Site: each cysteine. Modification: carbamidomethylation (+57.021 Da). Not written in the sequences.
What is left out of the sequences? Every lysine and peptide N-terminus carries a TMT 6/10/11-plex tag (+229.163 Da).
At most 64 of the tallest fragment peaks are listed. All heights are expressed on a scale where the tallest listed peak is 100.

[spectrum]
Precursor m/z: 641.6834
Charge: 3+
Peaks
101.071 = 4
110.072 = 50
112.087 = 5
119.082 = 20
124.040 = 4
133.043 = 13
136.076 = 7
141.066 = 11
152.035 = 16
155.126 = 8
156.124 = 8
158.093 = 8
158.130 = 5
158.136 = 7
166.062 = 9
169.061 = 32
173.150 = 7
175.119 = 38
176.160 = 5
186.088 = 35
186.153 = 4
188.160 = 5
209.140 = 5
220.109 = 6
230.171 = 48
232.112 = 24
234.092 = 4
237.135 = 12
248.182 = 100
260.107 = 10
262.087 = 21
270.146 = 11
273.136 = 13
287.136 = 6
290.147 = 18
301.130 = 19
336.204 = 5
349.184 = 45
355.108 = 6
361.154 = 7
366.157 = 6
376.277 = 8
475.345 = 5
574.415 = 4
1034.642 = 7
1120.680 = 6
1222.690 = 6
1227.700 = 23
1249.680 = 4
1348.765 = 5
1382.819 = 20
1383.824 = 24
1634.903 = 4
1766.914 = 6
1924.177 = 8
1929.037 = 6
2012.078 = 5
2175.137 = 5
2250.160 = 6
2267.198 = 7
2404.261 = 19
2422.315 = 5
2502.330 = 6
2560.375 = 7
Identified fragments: intact tag (230.17) | y1 (175.12) | y2 (290.15) | y1-NH3 (158.09) | b6 (1120.68) | imm(R-NH3) (112.09) | b8 (1348.77)
Ranked matches:
1) FLTKGDNNAVDDR, high, 90%
PTMs: only the fixed ones
Molecular formula: C77[13C]8H137N21[15N]2O27
Calculated mass: 1922.0263 Da
Matched intensity: 15%
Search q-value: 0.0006
Order not fixed by the main ion series: F1-D6, A9-D11

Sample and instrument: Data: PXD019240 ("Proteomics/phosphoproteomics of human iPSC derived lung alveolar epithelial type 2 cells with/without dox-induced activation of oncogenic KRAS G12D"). Organism(s): Homo sapiens. Recorded for this sample: strain: iPSC line with NKX2-1 GFP and SFTPC tdTomato reporters; material: iPSC-derived alveolar epithelial type 2 cells; genotype: doxycycline-inducible KRAS G12D in AAVS1; extract: whole proteome; tmt mix: doxycycline vs vehicle. Protease for the digest: trypsin. Tandem mass spectra were obtained on Q Exactive HF-X. Note that fragments of known charge are reported as if singly charged.